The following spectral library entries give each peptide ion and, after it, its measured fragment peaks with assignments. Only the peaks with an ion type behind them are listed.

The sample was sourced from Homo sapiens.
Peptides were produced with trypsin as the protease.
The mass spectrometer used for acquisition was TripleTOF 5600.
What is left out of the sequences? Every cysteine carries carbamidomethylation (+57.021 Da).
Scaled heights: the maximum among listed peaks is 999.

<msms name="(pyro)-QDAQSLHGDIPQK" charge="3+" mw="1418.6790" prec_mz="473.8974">
<mz>84.081 86.097 110.071 201.123 298.106 372.222 397.706 454.251 485.305 497.774 553.286 657.354 794.419</mz>
<RelativeIntensity>264 396 297 277 400 624 400 231 297 999 972 573 602</RelativeIntensity>
<annotation>"immonium K-NH3" "immonium L/I" "immonium H" "int SL" "b3" "y3" "y7++" "y8++" "y4" "y9++" "y10-NH3++" "y6" "y7"</annotation>
</msms>
Confidence in the match: 99%

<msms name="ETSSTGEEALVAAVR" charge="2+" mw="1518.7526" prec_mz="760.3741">
<mz>86.095 213.084 416.262 515.335 628.421 699.441 828.500 1014.550 1115.584 1202.633</mz>
<RelativeIntensity>343 397 597 559 339 813 860 999 601 690</RelativeIntensity>
<annotation>"immonium L/I" "b2-H2O" "y4" "y5" "y6" "y7" "y8" "y10" "y11" "y12"</annotation>
</msms>
Confidence in the match: 99%

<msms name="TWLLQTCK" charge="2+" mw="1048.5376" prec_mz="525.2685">
<mz>86.093 260.136 288.130 401.214 408.187 519.223 536.253 649.333 762.428</mz>
<RelativeIntensity>322 623 631 192 224 159 223 438 999</RelativeIntensity>
<annotation>"immonium L/I" "a2" "b2" "b3" "y3" "y4-NH3" "y4" "y5" "y6"</annotation>
</msms>
Confidence in the match: 90%